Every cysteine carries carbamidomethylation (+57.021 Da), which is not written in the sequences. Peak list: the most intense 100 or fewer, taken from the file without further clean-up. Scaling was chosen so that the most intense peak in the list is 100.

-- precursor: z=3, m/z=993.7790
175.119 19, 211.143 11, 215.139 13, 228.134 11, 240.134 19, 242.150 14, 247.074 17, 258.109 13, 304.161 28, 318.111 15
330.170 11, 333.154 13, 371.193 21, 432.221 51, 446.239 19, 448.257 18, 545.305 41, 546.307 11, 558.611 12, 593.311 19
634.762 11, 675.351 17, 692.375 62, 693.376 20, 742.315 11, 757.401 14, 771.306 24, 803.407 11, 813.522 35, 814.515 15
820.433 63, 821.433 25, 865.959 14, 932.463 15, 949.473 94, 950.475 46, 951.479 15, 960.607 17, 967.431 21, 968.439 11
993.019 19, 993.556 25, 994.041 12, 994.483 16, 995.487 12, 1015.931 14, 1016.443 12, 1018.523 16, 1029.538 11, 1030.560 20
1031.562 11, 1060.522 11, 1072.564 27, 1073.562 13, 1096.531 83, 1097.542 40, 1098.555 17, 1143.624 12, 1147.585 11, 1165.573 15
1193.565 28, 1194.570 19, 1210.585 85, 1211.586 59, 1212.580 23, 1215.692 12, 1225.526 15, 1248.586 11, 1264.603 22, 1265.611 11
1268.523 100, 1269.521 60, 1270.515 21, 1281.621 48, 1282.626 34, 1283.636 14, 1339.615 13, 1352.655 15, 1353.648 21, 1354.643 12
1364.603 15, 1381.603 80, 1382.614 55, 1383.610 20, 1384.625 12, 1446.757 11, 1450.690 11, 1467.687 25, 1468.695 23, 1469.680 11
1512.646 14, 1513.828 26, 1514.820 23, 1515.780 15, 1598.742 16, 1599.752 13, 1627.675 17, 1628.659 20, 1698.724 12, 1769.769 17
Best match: (carb)-TLDCTHPVEDGIMDAANFEQFLQER [secure]
Mods: carbamylation on the N-terminus | Chemical formula: C126H191N35O45S2 | Calculated mass: 2978.3175 Da | Source protein: Large ribosomal subunit protein eL22 (RPL22, P35268) | Taxon: Homo sapiens
Annotated peaks: 1268.523 b11, 949.473 y7, 1210.585 y9, 1096.531 y8, 1381.603 b12, 820.433 y6, 692.375 y5, 1269.521 b11 iso1, 1211.586 y9 iso1, 1382.614 b12 iso1, 432.221 y3, 1281.621 y10, 950.475 y7 iso1, 545.305 y4, 1097.542 y8 iso1, 1282.626 y10 iso1, 304.161 y2, 1193.565 y9-NH3, 1467.687 y12, 821.433 y6 iso1, 771.306 b6, 1212.580 y9 iso2, 1468.695 y12 iso1, 1264.603 y10-NH3, 967.431 b8, 1270.515 b11 iso2, 1353.648 y11 iso1, 371.193 internal LQE, 693.376 y5 iso1, 1383.610 b12 iso2, 1194.570 y9-NH3 iso1, 240.134 b2-H2O, 175.119 y1, 675.351 y5-NH3, 247.074 internal MD, 1769.769 b16, 1627.675 b14, 1098.555 y8 iso2, 1598.742 y13, 318.111 internal MDA, 1352.655 y11, 951.479 y7 iso2, 1015.931 b18²⁺, 242.150 internal LQ, 1512.646 b13, 1283.636 y10 iso2, 333.154 internal ANF, 1599.752 y13 iso1, 258.109 internal EQ, 1698.724 b15, 1354.643 y11 iso2, 1384.625 b12 iso3, 1265.611 y10-NH3 iso1, 546.307 y4 iso1, 634.762 b11²⁺, 968.439 b8 iso1, 803.407 y6-NH3

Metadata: Organism of origin: Homo sapiens. Sample details: strain: NB4; material: cells; medium: RPMI-1640; method: label-free nanoLC-MS/MS, Q Exactive, Top10 HCD. Fragmentation was done with HCD.